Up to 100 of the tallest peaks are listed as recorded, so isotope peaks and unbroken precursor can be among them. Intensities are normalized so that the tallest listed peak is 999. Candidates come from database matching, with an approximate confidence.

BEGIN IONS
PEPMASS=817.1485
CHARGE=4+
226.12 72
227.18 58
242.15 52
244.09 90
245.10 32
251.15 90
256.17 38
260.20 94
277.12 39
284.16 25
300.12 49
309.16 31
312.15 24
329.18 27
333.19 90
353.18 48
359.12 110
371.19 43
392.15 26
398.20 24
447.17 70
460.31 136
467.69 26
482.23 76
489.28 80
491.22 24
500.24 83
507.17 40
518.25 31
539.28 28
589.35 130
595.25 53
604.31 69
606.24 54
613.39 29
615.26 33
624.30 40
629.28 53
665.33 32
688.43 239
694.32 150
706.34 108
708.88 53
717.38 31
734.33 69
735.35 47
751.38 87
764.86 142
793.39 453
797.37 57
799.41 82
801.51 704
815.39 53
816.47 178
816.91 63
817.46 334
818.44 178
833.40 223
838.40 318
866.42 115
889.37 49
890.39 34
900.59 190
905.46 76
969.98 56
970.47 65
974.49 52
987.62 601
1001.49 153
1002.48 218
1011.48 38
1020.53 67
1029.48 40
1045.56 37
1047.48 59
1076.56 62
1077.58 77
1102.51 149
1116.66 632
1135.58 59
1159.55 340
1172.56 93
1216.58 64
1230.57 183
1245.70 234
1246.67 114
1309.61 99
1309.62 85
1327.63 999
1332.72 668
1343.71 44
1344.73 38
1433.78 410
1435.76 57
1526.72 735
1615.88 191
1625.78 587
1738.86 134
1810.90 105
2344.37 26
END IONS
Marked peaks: 333.19 (y2 +WK), 489.28 (y4 +GV), 604.31 (y5 +D), 751.38 (y6 +F), 838.40 (y7 +S), 1001.49 (y8 +Y), 1102.51 (y9 +T), 1159.55 (y10 +G), 1230.57 (y11 +A), 1327.63 (y12 +P), 251.15 (b2 +HL), 595.25 (b5 +NDD), 694.32 (b6 +V), 793.39 (b7 +V), 1020.53 (b9 +KV), 1135.58 (b10 +D), 706.34 (b12^2 +FE), 1526.72 (b13 +D), 1625.78 (b14 +V), 1738.86 (b15 +I), 905.46 (b16^2 +A), 969.98 (b17^2 +E), 1309.62 (y12-H2O), 226.12 (int(PAG)), 392.15 (int(DFE)), 507.17 (int(DFED)), 970.47 (b17^2+i)
Leading candidate: HLNDDVVKVDFEDVIAEPAGTYSFDGVWK (near certain, 99%)
PTMs: none
Share of listed intensity explained: 39%
Protein match: Caveolin (cav1, Q6YLH9)
Position in protein: 61-89
Organism: Danio rerio
Observed mass: 3264.565 Da
Order not fixed by the main ion series: H1-L2, N3-D5, K8-V9, F11-E12, G26-V27, W28-K29

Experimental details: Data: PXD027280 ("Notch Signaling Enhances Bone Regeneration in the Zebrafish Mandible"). Sample species: Danio rerio. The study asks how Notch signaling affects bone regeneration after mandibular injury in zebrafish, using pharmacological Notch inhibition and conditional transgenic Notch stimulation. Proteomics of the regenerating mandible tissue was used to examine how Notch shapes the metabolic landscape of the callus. The sample: material: regenerating mandible tissue. Protease for the digest: trypsin. Data acquired on Q Exactive HF. Where isotope peaks gave a fragment's charge, it was converted to its singly charged m/z.